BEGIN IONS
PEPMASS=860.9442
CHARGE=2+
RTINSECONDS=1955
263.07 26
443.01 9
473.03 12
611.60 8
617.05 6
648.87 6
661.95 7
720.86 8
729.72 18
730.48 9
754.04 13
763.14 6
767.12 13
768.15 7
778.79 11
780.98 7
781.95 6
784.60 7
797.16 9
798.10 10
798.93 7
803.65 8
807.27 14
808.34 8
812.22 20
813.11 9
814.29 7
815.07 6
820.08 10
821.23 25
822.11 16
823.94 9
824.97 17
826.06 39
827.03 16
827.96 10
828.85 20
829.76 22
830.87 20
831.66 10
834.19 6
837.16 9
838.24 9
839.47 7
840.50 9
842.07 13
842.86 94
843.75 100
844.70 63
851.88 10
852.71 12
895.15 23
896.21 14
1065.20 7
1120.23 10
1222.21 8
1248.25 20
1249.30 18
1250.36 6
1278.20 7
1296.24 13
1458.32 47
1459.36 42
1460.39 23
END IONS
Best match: RGGATPVQQPQQPIPM[+15.9949] - almost certain, 98%
Mods: oxidation on M16 | Theoretical neutral mass: 1719.8726 Da | Cleavages seen: 6 of 15 | Observed mass: 1719.874 Da | Peptide ends: one end was not made by the enzyme
Fragment assignments: 263.07 [y2]; 473.03 [y4]; 826.06 [y7]; 1278.20 [y11]; 443.01 [b5]; 767.12 [b8]; 895.15 [b9]; 1120.23 [b11]; 1248.25 [b12]; 1458.32 [b14]; 729.72 [b14^2]; 1065.20 [y9-NH3]; 851.88 [precursor-H2O^2]; 768.15 [b8 M+1]; 827.03 [y7 M+1]; 896.21 [b9 M+1]; 1249.30 [b12 M+1]; 1459.36 [b14 M+1]

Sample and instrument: Cleaved with trypsin. The fragments were produced by CID. Fragment m/z values are accurate only to about 0.5.